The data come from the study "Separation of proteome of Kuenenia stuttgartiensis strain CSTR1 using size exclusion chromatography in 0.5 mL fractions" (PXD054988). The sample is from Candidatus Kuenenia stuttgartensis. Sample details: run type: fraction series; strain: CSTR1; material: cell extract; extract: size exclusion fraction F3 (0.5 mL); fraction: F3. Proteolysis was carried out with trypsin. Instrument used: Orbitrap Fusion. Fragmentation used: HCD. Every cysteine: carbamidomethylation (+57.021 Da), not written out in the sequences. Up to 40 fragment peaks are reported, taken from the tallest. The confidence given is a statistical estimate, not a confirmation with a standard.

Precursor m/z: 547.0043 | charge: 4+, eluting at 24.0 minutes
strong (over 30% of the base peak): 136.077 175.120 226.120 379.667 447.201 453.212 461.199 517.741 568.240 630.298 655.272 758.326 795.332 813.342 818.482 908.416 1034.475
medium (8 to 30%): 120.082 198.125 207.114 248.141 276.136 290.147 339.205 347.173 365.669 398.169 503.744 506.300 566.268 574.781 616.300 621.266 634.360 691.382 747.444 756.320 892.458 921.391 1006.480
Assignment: SFDRDHYLPQLGTSDYDR - confident, 99%
Elemental formula: C95H137N27O33 | Mass error: +0.4 ppm | Share of listed intensity explained: 79% | Source protein: S-layer protein (KsCSTR_09970, A0A6G7GLF5) | Organism: Kuenenia stuttgartiensis | Cleavage: one end was not made by the enzyme
Peak identities: b8 = 1034.475 | b8^2+ = 517.741 | b7^2+ = 461.199 | y3 = 453.212 | y7-H2O = 795.332 | y5 = 655.272 | b10^2+ = 630.298 | int PQ = 226.120 | b6 = 758.326 | immonium Y = 136.077 | y4 = 568.240 | y1 = 175.120 | y7 = 813.342 | y8-H2O = 908.416 | b6^2+ = 379.667 | y6 = 756.320 | b7 = 921.391 | b9^2+ = 566.268 | a8 = 1006.480 | y7-H2O^2+ = 398.169 | a2 = 207.114 | int LPQ = 339.205 | int PQ-CO = 198.125 | y2 = 290.147 | immonium F = 120.082 | b5 = 621.266